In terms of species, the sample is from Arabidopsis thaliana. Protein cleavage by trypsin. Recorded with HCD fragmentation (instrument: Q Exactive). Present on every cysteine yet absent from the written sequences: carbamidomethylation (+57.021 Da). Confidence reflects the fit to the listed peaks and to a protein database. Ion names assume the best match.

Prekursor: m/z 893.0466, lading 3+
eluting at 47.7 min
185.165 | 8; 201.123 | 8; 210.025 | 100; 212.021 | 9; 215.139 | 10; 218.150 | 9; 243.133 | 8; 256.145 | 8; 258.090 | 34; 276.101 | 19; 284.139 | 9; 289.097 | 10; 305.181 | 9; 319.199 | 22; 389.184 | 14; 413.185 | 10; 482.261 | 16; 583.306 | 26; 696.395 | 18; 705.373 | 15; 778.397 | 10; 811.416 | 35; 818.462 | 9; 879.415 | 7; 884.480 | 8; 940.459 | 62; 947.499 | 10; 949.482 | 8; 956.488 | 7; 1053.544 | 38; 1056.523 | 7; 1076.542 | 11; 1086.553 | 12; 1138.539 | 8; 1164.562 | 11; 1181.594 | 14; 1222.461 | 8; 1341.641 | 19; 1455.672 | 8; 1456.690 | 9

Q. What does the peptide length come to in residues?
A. Number of residues: 22.

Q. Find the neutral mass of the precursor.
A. Taking the proton mass 1.00728 off the m/z and then multiplying by 3 gives 2676.118 Da.

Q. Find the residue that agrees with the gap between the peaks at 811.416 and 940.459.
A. The gap amounts to 129.043; the matching residue is glutamate (E) at residue mass 129.043.

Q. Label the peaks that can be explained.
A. 940.459 -> y8, 1053.544 -> y9, 811.416 -> y7, 258.090 -> b3-18, 583.306 -> y5, 319.199 -> y3, 1341.641 -> y11, 276.101 -> b3, 696.395 -> y6, 482.261 -> y4, 1181.594 -> y10, 389.184 -> b4, 1164.562 -> y10-17, 215.139 -> int(IT), 289.097 -> int(CQ), 218.150 -> y2, 1222.461 -> b10, 243.133 -> int(IE), 1455.672 -> y12, 201.123 -> y2-17

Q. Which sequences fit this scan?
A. GSMIECEDNWNCQLEDITYTAK, almost certain, 99%

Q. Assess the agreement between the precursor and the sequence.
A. Calc. m/z 893.0453, error +1.4 ppm.

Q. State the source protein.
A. Small nuclear ribonucleoprotein SmD3b (SMD3B, Q9LM92), residues 32 to 53 (shared; other genes: 1).

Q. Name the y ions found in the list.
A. y2, y3, y4, y5, y6, y7, y8, y9, y10, y11 and y12.